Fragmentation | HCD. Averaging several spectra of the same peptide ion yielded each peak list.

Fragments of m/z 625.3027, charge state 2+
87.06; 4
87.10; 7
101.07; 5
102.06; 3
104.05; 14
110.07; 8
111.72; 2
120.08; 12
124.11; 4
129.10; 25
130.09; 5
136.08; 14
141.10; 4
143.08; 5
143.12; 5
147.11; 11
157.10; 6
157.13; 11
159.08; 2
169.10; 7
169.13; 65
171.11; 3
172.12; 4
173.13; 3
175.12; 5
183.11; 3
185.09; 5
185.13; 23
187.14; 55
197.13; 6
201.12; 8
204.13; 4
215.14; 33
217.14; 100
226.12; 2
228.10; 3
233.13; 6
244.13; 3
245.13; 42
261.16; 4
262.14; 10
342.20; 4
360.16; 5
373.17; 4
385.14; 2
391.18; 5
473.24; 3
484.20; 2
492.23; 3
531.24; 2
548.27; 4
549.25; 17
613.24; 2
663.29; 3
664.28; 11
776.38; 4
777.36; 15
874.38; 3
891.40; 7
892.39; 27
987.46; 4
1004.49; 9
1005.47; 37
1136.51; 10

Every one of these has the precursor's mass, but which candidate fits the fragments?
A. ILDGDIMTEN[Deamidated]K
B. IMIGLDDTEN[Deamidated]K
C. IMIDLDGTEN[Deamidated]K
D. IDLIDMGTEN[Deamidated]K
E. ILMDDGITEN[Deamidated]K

C (IMIDLDGTEN[Deamidated]K).

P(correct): 0.99
Assigned peaks: y1 = 147.11, y2 = 262.14, y3 = 391.18, y4 = 492.23, y5 = 549.25, y6 = 664.28, y7 = 777.36, y8 = 892.39, y9 = 1005.47, y10 = 1136.51, b2 = 245.13, b4 = 473.24, y1-H2O = 129.10, y1-NH3 = 130.09, y2-H2O = 244.13, y3-H2O = 373.17, y5-H2O = 531.24, y8-H2O = 874.38, y9-H2O = 987.46, a2 = 217.14, internal GT = 159.08, internal IDL = 342.20, internal MID = 360.16, immonium E = 102.06, immonium M = 104.05